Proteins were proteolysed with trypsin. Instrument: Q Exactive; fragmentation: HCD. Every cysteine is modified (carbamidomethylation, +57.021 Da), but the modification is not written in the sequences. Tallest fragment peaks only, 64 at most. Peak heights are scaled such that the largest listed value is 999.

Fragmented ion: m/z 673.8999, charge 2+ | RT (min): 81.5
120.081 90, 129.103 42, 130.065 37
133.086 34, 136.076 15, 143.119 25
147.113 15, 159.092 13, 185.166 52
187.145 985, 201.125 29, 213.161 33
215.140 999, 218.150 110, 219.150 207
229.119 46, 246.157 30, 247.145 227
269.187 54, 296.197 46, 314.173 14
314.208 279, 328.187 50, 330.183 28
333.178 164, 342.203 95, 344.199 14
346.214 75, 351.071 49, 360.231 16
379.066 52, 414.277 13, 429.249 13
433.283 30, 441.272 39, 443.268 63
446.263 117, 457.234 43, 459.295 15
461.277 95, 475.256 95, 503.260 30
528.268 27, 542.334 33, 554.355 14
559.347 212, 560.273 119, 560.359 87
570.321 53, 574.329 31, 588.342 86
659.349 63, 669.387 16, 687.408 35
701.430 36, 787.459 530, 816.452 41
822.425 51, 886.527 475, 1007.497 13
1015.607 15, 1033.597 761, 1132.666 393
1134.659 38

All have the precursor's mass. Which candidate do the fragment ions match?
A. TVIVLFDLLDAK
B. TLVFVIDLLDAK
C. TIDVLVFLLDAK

Which one? B, TLVFVIDLLDAK.

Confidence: very high, 99%
What each peak is: 120.08 imm F, 129.10 y1-H2O, 147.11 y1, 185.17 int LV-CO, 187.15 a2, 201.13 y2-NH3, 213.16 int LV, 215.14 b2, 218.15 y2, 219.15 int VF-CO, 229.12 int ID, 247.15 int VF, 296.20 b3-H2O, 314.21 b3, 328.19 int VID, 333.18 y3, 342.20 int IDL, 346.21 int VFV, 360.23 int LVF, 433.28 a4, 441.27 int VIDL, 443.27 b4-H2O, 446.26 y4, 457.23 int DLLD, 459.30 int LVFV, 461.28 b4, 475.26 int FVID, 542.33 b5-H2O, 559.35 y5, 787.46 y7, 886.53 y8, 1033.60 y9, 1132.67 y10